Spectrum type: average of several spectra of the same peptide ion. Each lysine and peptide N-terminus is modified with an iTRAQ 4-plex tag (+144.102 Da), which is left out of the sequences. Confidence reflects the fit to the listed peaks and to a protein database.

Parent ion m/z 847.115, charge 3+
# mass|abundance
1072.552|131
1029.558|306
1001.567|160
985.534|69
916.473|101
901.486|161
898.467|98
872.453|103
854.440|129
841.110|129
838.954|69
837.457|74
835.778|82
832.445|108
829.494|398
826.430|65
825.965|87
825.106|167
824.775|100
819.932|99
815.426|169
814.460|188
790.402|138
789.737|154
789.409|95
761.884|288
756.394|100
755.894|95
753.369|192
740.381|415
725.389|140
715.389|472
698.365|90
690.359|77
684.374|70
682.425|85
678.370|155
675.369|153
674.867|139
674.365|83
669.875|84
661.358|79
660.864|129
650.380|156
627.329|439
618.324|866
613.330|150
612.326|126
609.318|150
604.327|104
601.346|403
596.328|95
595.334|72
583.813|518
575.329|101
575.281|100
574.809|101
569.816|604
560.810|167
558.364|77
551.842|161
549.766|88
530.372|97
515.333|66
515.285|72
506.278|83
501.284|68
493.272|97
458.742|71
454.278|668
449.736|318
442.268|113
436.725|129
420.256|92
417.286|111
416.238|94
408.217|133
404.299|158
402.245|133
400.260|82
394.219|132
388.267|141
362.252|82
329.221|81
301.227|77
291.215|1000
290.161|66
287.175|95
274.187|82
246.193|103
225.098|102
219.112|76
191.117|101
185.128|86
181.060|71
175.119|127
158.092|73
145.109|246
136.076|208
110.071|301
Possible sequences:
1. DRVYHTLHSITGNSVNFYK [99%]
Calculated mass: 2538.3223 Da
Share of listed intensity explained: 54%
Cleavages seen: 14 of 18
Protein: Cytoadherence-linked asexual protein 3.1 (CLAG3.1, O77310)
Position in protein: 845-863
Residues the ladder does not order: D1-R2, V3-Y4, I10-T11, G12-N13
What each peak is: 291.22 y1 | 618.32 b9-H2O++ | 454.28 y2 | 583.81 b8++ | 715.39 y4 | 627.33 b9++ | 601.35 y3 | 449.74 b6-H2O++ | 1029.56 b7 | 110.07 imm(H) | 145.11 intact tag | 136.08 imm(Y) | 814.46 y5 | 815.43 b5 | 901.49 y6 | 1001.57 a7 | 650.38 a4 | 678.37 b4 | 675.37 b10-H2O++ M+1 | 725.39 b11-H2O++ | 674.87 b10-H2O++ | 408.22 b5++ | 1072.55 y8 | 854.44 b14-H2O++ | 841.11 precursor-H2O+++ | 225.10 internal HS | 916.47 b6 | 574.81 b8-H2O++ | 756.39 y12++ M+1 | 819.93 b13++ | 898.47 b6-H2O | 755.89 y12++ | 416.24 b2 | 698.37 y4-NH3 | 506.28 b7-H2O++ | 274.19 y1-NH3 | 515.29 b7++ | 458.74 b6++

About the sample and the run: The biological material was derived from Plasmodium falciparum. Fragmentation technique: HCD.